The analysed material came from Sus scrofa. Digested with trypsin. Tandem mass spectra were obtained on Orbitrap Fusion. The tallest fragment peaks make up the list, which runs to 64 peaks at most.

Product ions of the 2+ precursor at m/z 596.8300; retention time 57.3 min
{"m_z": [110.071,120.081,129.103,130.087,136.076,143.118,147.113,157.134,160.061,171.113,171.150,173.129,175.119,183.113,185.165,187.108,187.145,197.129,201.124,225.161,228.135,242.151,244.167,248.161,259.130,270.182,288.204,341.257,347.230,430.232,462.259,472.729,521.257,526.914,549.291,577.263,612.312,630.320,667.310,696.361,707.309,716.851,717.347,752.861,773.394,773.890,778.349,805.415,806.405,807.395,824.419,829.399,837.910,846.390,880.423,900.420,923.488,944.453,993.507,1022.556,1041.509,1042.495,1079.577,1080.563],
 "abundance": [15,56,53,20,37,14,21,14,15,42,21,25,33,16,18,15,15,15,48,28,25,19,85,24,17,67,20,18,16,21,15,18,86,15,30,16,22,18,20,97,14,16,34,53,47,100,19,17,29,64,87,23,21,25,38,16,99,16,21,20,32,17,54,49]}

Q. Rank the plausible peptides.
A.
#1 IGVVQFSDVTK 99%

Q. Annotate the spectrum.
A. {"Imm-F": 120.081, "y1-H2O+": 129.103, "y1-NH3+": 130.087, "a2+": 143.118, "y1+": 147.113, "b2+": 171.113, "y2+": 248.161, "b3+": 270.182, "y3+": 347.230, "y4+": 462.259, "y5+": 549.291, "y6+": 696.361, "y7-H2O+": 806.405, "y7-NH3+": 807.395, "y7+": 824.419, "y8+": 923.488, "y9+": 1022.556, "y10+": 1079.577}

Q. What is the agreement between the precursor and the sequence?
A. Computed m/z 596.8322, giving -3.8 ppm error.

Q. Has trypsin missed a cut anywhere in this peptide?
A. No site was missed.

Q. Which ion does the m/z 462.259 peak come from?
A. That's y4+ at m/z 462.259, in other words the last 4 residues (DVTK), charge 1+.

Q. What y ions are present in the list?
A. y1, y2, y3, y4, y5, y6, y7, y8, y9 and y10.